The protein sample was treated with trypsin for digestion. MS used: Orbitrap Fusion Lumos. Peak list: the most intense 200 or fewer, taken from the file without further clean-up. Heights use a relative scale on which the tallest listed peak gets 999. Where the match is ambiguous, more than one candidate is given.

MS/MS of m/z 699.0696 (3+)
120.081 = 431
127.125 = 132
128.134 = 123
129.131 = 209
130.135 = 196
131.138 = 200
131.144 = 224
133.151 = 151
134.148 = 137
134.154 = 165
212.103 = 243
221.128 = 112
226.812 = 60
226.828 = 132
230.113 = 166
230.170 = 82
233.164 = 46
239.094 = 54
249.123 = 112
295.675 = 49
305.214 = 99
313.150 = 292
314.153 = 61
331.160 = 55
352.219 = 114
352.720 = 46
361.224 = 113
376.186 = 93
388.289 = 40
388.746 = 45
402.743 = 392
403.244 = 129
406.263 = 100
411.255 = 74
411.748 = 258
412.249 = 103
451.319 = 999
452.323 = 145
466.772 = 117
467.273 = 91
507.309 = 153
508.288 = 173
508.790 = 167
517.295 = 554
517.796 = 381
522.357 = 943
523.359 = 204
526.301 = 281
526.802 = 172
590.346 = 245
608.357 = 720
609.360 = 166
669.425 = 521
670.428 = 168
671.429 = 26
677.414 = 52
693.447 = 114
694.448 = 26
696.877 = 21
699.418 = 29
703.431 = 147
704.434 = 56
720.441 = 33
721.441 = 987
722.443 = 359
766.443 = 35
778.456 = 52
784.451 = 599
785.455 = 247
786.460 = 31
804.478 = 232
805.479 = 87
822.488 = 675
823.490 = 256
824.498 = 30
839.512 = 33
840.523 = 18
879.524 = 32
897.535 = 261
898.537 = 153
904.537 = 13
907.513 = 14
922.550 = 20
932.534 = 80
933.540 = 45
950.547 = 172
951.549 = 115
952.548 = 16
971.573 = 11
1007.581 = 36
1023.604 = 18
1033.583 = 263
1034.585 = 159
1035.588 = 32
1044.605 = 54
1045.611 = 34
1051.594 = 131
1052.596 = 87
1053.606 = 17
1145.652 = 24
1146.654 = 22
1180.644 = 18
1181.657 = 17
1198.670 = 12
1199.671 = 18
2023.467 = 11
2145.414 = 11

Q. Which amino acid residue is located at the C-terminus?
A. Lysine, symbol K.

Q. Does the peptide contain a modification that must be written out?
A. Yes, the following: a TMTpro tag on the N-terminus and a TMTpro tag on K13.

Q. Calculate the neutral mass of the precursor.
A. Subtract 1.00728 from the m/z and multiply the result by 3: 2094.187 Da.

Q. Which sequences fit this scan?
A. [TMTpro]-TTTLTQTFLDFAK[TMTpro] (prob. 99%)

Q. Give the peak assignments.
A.
120.081: immonium F
127.125: tag reporter
128.134: tag reporter
129.131: tag reporter
130.135: tag reporter
131.138: tag reporter
131.144: tag reporter
133.151: tag reporter
134.148: tag reporter
134.154: tag reporter
212.103: internal-TQ-H2O
221.128: internal-TF-CO
230.113: internal-TQ
249.123: internal-TF
305.214: tag ion
313.150: internal-TQT-H2O
314.153: internal-TQT-H2O isotope
331.160: internal-TQT
376.186: internal-FLD
406.263: b1
451.319: y1
452.323: y1 isotope
507.309: b2
522.357: y2
523.359: y2 isotope
590.346: b3-H2O
608.357: b3
609.360: b3 isotope
669.425: y3
670.428: y3 isotope
671.429: y3 2nd isotope
693.447: a4
694.448: a4 isotope
703.431: b4-H2O
704.434: b4-H2O isotope
721.441: b4
722.443: b4 isotope
766.443: y4-H2O
784.451: y4
785.455: y4 isotope
786.460: y4 2nd isotope
804.478: b5-H2O
805.479: b5-H2O isotope
822.488: b5
823.490: b5 isotope
824.498: b5 2nd isotope
879.524: y5-H2O
897.535: y5
898.537: y5 isotope
922.550: a6
932.534: b6-H2O
933.540: b6-H2O isotope
950.547: b6
951.549: b6 isotope
952.548: b6 2nd isotope
1023.604: a7
1033.583: b7-H2O
1034.585: b7-H2O isotope
1035.588: b7-H2O 2nd isotope
1044.605: y6
1045.611: y6 isotope
1051.594: b7
1052.596: b7 isotope
1053.606: b7 2nd isotope
1145.652: y7
1146.654: y7 isotope
1180.644: b8-H2O
1181.657: b8-H2O isotope
1198.670: b8

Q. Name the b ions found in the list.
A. b1, b2, b3, b4, b5, b6, b7 and b8.